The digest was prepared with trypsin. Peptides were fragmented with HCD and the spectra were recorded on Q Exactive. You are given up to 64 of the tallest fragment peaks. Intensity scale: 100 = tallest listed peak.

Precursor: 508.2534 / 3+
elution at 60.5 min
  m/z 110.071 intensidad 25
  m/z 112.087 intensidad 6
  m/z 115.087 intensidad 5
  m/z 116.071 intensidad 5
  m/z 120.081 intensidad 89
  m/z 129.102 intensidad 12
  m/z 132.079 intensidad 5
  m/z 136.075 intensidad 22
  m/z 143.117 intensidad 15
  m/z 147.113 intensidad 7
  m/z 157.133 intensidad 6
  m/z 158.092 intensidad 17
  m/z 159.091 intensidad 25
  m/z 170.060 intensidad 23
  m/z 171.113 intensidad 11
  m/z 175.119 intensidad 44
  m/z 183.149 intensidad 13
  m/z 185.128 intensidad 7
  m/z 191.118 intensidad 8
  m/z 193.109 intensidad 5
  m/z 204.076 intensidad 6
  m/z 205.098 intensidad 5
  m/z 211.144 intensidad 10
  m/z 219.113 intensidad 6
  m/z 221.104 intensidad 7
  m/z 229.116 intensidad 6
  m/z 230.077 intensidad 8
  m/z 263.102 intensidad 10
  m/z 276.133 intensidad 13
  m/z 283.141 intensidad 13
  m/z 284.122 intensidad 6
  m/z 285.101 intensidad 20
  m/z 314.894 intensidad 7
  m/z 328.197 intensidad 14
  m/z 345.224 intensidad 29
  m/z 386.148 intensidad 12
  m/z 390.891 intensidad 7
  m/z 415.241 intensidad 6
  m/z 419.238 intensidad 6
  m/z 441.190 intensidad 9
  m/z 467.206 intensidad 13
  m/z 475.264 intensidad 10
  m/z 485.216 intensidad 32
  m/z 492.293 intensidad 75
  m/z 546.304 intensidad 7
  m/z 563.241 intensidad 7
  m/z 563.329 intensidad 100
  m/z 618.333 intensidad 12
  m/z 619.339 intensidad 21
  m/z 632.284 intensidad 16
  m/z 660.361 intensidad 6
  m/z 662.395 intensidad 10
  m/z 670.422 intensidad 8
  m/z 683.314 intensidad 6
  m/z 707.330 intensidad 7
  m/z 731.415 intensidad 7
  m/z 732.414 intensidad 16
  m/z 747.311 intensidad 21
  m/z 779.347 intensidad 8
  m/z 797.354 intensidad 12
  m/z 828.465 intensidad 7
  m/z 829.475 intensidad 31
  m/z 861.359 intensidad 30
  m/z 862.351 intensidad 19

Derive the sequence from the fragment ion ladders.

Neutral precursor mass: 1521.738 Da, from m/z 508.2534 at charge 3+.

Start at 19.018 (water plus a proton) and follow the y series from the C-terminus:
y1 175.119: +156.101 = R
y3 345.224: +170.105 = a gap that could be A + V, or G + L/I
y4 492.293: +147.069 = F
y5 563.329: +71.036 = A
y6 662.395: +99.066 = V
The whole peptide (MH+) lies 860.35 above the last y ion, matching a gap that this step does not resolve

b ions: N-terminus first, starting mass one proton (1.007):
b2 285.101: +284.094 = a gap that could be H + M(+15.99)
b3 386.148: +101.047 = T
b4 485.216: +99.068 = V
b5 632.284: +147.068 = F
b6 747.311: +115.027 = D
b7 861.359: +114.048 = N

Putting the steps together: [284.094]TVFDNVAF[170.105]R. This is not a full sequence.

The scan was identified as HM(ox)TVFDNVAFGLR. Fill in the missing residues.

284.094 = HM(ox) (calculated 284.094)
170.105 = GL (calculated 170.106)
Its calculated mass is 1521.740 Da, and the precursor gives 1521.738.

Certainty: firm
Fragment annotation: 175.119: y1 +R, 345.224: y3 +GL, 492.293: y4 +F, 563.329: y5 +A, 662.395: y6 +V, 285.101: b2 +HM(ox), 386.148: b3 +T, 485.216: b4 +V, 632.284: b5 +F, 747.311: b6 +D, 861.359: b7 +N, 158.092: y1-NH3, 328.197: y3-NH3, 475.264: y4-NH3, 546.304: y5-NH3, 221.104: b2-CH4SO, 467.206: b4-H2O, 683.314: b6-CH4SO, 797.354: b7-CH4SO, 143.117: internal VA-CO, 171.113: internal VA, 191.118: internal AF-CO, 205.098: internal FG, 219.113: internal AF, 230.077: internal DN, 263.102: internal FD, 276.133: internal AFG, 110.071: Imm-H, 112.087: Imm-R-NH3, 120.081: Imm-F